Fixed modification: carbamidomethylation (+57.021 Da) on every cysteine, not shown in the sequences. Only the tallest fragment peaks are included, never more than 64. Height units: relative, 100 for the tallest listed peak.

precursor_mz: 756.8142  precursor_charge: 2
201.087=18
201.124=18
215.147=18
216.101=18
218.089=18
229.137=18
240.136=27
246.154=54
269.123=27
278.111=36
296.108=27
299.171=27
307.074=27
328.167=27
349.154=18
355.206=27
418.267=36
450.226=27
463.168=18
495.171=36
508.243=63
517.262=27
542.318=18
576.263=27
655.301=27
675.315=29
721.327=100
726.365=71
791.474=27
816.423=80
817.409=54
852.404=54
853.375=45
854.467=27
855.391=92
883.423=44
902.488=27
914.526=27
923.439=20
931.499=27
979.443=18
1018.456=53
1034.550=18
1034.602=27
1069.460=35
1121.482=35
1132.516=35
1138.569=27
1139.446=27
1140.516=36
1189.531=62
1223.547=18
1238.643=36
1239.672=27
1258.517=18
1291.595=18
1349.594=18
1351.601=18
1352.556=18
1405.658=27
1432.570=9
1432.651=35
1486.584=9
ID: YCGNYEAFFDAR
Confidence: 0.99
Modifications: only the fixed ones | Formula: C68H89N17O21S | Precursor mass error: -0.1 ppm | Bonds covered: 7 of 11 | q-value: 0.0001 | Precursor neutral mass: 1511.614 Da | Residues the ladder does not order: Y1-C2, A7-F8, F9-D10, A11-R12
Peaks accounted for:
201.087=18 [n/a]
201.124=18 [n/a]
215.147=18 [n/a]
216.101=18 [n/a]
218.089=18 [n/a]
229.137=18 [n/a]
240.136=27 [n/a]
246.154=54 [y2]
269.123=27 [n/a]
278.111=36 [n/a]
296.108=27 [a2]
299.171=27 [n/a]
307.074=27 [n/a]
328.167=27 [n/a]
349.154=18 [n/a]
355.206=27 [n/a]
418.267=36 [n/a]
450.226=27 [n/a]
463.168=18 [n/a]
495.171=36 [b4]
508.243=63 [y4]
517.262=27 [n/a]
542.318=18 [n/a]
576.263=27 [n/a]
655.301=27 [n/a]
675.315=29 [n/a]
721.327=100 [n/a]
726.365=71 [y6]
791.474=27 [n/a]
816.423=80 [n/a]
817.409=54 [n/a]
852.404=54 [n/a]
853.375=45 [n/a]
854.467=27 [n/a]
855.391=92 [y7]
883.423=44 [n/a]
902.488=27 [n/a]
914.526=27 [n/a]
923.439=20 [n/a]
931.499=27 [n/a]
979.443=18 [n/a]
1018.456=53 [y8]
1034.550=18 [n/a]
1034.602=27 [n/a]
1069.460=35 [n/a]
1121.482=35 [n/a]
1132.516=35 [y9]
1138.569=27 [n/a]
1139.446=27 [n/a]
1140.516=36 [n/a]
1189.531=62 [y10]
1223.547=18 [n/a]
1238.643=36 [n/a]
1239.672=27 [n/a]
1258.517=18 [n/a]
1291.595=18 [n/a]
1349.594=18 [n/a]
1351.601=18 [n/a]
1352.556=18 [n/a]
1405.658=27 [n/a]
1432.570=9 [n/a]
1432.651=35 [n/a]
1486.584=9 [n/a]

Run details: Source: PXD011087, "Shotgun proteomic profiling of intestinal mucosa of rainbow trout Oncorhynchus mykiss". The sample was obtained from Oncorhynchus mykiss. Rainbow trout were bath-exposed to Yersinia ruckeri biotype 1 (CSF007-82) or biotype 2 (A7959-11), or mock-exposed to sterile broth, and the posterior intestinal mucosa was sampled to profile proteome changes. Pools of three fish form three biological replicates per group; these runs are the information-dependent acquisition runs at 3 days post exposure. Recorded for this sample: material: posterior intestinal mucosa; treatment: Yersinia ruckeri biotype 1 (CSF007-82) bath exposure; time: 3 days post exposure; extract: FASP tryptic digest. Enzymatic digestion was performed using trypsin. Data acquired on TripleTOF 5600.